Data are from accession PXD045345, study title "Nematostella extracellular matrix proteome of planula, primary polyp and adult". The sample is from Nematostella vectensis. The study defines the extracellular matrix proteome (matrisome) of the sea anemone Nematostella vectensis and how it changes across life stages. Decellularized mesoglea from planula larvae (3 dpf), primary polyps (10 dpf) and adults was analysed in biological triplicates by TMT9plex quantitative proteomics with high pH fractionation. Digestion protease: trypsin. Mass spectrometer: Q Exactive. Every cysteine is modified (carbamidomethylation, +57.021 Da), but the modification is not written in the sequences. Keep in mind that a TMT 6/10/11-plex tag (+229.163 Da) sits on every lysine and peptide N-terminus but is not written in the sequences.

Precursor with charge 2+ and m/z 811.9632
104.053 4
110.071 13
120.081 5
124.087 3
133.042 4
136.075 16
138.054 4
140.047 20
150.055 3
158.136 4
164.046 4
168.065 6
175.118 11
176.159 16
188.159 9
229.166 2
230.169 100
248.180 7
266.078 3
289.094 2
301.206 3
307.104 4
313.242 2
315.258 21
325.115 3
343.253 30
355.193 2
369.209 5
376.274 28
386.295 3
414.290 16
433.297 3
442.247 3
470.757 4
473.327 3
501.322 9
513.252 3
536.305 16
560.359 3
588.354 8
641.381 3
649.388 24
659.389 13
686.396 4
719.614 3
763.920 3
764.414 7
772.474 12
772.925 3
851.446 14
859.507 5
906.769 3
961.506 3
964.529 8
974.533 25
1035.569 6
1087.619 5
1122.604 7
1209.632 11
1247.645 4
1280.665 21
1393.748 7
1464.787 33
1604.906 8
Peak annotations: 376.274 = y1 +K | 536.305 = y2 +C | 649.388 = y3 +I | 764.414 = y4 +D | 851.446 = y5 +S | 964.529 = y6 +L | 1035.569 = y7 +A | 1122.604 = y8 +S | 1209.632 = y9 +S | 1280.665 = y10 +A | 343.253 = b1 +I | 414.290 = b2 +A | 501.322 = b3 +S | 588.354 = b4 +S | 659.389 = b5 +A | 772.474 = b6 +L | 859.507 = b7 +S | 974.533 = b8 +D | 1087.619 = b9 +I | 1247.645 = b10 +C | 641.381 = b5-H2O | 315.258 = a1 | 386.295 = a2 | 473.327 = a3 | 560.359 = a4 | 133.042 = imm. C(cam) | 230.169 = cleaved tag
Likeliest peptide: IASSALSDICK
Confidence in the match: 0.99
Other possibilities: none
Modified residues: only the fixed ones
Molecular formula: C64[13C]8H125N15[15N]2O22S
Theoretical neutral mass: 1621.9115 Da
Mass error: +0.2 ppm
Matched intensity: 63%
Backbone bonds with an ion: 10 of 10
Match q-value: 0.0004
Protein's organism: Nematostella vectensis
Residues the ladder does not order: none